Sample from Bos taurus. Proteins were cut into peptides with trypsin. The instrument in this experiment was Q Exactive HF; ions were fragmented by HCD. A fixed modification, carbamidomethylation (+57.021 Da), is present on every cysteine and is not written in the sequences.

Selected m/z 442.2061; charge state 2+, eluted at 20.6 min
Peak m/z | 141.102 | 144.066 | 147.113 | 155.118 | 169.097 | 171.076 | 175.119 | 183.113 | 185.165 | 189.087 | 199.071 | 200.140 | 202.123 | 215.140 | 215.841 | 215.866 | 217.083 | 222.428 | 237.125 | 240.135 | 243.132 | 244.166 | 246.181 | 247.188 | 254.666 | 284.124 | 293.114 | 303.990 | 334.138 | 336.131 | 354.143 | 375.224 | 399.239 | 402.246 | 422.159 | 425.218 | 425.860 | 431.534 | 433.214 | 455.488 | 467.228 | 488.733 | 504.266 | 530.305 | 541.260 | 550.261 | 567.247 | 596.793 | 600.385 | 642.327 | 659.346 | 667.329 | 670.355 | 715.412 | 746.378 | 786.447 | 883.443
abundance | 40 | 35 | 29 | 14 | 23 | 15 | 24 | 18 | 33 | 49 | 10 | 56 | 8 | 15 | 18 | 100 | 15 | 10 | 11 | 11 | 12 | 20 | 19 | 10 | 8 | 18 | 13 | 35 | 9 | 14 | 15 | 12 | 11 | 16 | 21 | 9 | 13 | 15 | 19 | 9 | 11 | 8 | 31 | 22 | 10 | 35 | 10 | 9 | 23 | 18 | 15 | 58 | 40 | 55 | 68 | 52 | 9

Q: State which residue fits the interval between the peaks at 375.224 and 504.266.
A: With a residue mass of 129.043, glutamate (E) matches the gap of 129.042.

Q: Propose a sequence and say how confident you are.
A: DTYEEVK [high, 99%]

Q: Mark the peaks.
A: 147.113 (y1), 189.087 (a2), 199.071 (b2-H2O), 217.083 (b2), 246.181 (y2), 375.224 (y3), 504.266 (y4), 667.329 (y5)